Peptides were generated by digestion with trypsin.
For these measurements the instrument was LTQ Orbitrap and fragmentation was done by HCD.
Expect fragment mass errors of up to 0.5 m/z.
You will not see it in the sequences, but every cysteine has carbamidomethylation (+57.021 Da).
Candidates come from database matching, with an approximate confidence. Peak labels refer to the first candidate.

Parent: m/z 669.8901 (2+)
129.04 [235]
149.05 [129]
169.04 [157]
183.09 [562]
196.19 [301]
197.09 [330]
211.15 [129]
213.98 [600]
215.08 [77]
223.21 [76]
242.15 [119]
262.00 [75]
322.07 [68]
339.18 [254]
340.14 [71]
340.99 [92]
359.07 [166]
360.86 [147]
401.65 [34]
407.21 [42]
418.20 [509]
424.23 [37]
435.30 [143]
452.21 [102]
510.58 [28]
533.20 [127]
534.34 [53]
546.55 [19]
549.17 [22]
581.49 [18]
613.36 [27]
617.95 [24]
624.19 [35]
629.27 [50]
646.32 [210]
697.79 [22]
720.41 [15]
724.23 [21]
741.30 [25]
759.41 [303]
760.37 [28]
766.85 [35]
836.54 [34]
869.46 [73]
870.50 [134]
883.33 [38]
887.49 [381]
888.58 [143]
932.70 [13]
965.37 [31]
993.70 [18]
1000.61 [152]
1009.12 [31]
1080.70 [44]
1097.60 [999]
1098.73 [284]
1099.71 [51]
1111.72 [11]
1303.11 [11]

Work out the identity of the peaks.
213.98 (a2), 242.15 (b2), 262.00 (y2), 322.07 (b3-NH3), 339.18 (b3), 418.20 (y4), 424.23 (a4), 435.30 (b4-NH3 or y8-H2O++), 452.21 (b4), 533.20 (y5), 534.34 (y5 isotope), 629.27 (y6-NH3), 646.32 (y6), 759.41 (y7), 760.37 (y7 isotope), 869.46 (y8-H2O), 870.50 (y8-NH3), 887.49 (y8), 888.58 (y8 isotope), 1000.61 (y9), 1080.70 (y10-NH3), 1097.60 (y10), 1098.73 (y10 isotope)

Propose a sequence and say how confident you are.
QIPIQLLDGVSR
Certainty: 0.99

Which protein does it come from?
Leucine-rich repeat-containing protein 15 isoform X1 (lrrc15, A0AC58JSK9), residues 374 to 385.

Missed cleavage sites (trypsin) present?
No.

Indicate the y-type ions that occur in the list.
y2, y4, y5, y6, y7, y8, y9 and y10.